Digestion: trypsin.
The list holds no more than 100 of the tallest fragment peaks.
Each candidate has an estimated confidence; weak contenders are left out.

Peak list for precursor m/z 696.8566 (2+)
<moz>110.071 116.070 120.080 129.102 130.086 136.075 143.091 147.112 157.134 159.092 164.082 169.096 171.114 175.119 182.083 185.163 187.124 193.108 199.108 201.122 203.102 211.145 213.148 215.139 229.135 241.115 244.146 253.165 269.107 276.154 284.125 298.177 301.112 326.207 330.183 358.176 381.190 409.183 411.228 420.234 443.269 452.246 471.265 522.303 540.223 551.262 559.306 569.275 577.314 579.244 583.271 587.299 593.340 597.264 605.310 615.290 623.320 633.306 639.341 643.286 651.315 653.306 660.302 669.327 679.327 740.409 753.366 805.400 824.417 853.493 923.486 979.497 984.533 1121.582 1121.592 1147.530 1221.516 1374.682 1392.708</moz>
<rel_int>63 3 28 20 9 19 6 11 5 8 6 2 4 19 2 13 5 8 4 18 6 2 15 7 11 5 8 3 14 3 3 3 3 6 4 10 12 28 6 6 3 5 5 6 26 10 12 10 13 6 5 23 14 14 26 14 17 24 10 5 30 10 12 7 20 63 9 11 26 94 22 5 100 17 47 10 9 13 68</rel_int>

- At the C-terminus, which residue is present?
  The residue is arginine (R).

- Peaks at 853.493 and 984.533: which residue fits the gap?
  For a gap of 131.040, the match is methionine (M), with residue mass 131.040.

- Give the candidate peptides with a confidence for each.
  N(deam)GVHMIFASFIR
ID confidence: 99%

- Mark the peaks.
  - y1, 175.119
- y4, 522.303
- y5, 593.340
- y6, 740.409
- y7, 853.493
- y8, 984.533
- y9, 1121.592
- y11²⁺, 639.341
- b4, 409.183
- b5, 540.223
- b6, 653.306
- a4, 381.190
- parent, 1392.708
- int HM, 269.107
- Imm-H, 110.071
- Imm-F, 120.080

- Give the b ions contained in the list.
  b4, b5 and b6.

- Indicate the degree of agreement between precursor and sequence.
  Calc. m/z 696.8583, error -2.4 ppm.

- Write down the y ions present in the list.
  y1, y4, y5, y6, y7, y8, y9 and y11.

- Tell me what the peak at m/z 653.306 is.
  The signal at m/z 653.306 corresponds to b6, namely the first 6 residues (NGVHMI), charge 1+.